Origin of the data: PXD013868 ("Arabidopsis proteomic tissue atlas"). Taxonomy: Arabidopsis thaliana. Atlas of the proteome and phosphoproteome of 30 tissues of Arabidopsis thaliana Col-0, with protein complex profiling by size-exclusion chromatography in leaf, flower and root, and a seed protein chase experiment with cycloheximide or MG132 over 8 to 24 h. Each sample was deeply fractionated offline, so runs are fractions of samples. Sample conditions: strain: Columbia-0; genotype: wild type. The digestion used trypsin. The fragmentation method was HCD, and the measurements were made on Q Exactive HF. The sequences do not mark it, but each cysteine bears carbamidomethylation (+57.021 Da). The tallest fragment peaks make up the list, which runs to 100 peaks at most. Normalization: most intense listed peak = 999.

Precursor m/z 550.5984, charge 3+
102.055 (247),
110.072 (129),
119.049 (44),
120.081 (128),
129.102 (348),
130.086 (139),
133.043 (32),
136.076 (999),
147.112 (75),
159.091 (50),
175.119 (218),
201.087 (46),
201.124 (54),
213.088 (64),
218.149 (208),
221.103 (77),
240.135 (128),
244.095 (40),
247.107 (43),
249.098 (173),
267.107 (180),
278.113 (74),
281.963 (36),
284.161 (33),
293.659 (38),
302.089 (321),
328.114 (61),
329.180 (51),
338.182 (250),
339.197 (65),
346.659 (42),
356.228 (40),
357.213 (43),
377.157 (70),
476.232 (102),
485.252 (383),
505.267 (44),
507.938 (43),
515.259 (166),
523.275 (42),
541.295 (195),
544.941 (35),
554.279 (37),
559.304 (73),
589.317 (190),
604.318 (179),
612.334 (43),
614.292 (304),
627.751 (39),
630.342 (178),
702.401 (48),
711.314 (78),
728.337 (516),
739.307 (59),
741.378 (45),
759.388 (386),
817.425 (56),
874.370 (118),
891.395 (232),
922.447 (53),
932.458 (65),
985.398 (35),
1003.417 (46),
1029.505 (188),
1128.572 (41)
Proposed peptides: {"KEVTTAEYNEFYR": "confident, 99%"}
Formula: C74H108N18O25 | Theoretical neutral mass: 1648.7733 Da | Precursor mass error: +0.0 ppm | Share of listed intensity explained: 58% | Cleavages seen: 9 of 12 | Precursor neutral mass: 1648.773 Da | Cleavage: one end was not made by the enzyme | Order not shown by the fragments: K1-V3
Marked peaks: 175.12 -> y1, 338.18 -> y2, 485.25 -> y3, 614.29 -> y4, 728.34 -> y5, 891.40 -> y6, 357.21 -> b3, 559.30 -> b5, 630.34 -> b6, 759.39 -> b7, 922.45 -> b8, 711.31 -> y5-NH3, 874.37 -> y6-NH3, 1003.42 -> y7-NH3, 240.14 -> b2-H2O, 339.20 -> b3-H2O, 541.30 -> b5-H2O, 612.33 -> b6-H2O, 741.38 -> b7-H2O, 201.09 -> internal AE, 201.12 -> internal VT, 244.10 -> internal NE, 278.11 -> internal YN, 102.06 -> imm E, 120.08 -> imm F, 136.08 -> imm Y